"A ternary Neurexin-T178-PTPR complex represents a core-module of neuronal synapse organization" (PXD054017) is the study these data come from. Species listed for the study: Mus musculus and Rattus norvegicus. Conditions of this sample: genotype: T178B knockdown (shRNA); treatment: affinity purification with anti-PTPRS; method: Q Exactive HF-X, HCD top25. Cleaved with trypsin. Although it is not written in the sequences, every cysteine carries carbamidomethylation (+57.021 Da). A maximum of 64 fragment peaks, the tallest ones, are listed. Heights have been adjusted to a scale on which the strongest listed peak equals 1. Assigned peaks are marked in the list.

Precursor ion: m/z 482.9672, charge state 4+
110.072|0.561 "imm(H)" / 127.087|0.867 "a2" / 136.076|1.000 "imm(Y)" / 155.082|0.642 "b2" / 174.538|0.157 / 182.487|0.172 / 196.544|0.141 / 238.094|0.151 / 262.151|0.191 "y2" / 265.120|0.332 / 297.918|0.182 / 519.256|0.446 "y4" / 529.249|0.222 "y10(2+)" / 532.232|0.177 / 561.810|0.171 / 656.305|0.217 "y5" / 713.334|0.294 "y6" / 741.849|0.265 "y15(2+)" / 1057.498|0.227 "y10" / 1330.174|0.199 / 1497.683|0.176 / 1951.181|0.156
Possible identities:
* GPYESGSGHSSGLGHQESR (0.90)
Mods: none
Chemical formula: C78H117N27O31
Theoretical neutral mass: 1927.8409 Da
Error: -0.6 ppm
Intensity explained: 71%
Cleavages seen: 7 of 18
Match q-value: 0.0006
Source protein: Hornerin (HRNR, Q86YZ3)
Species: Homo sapiens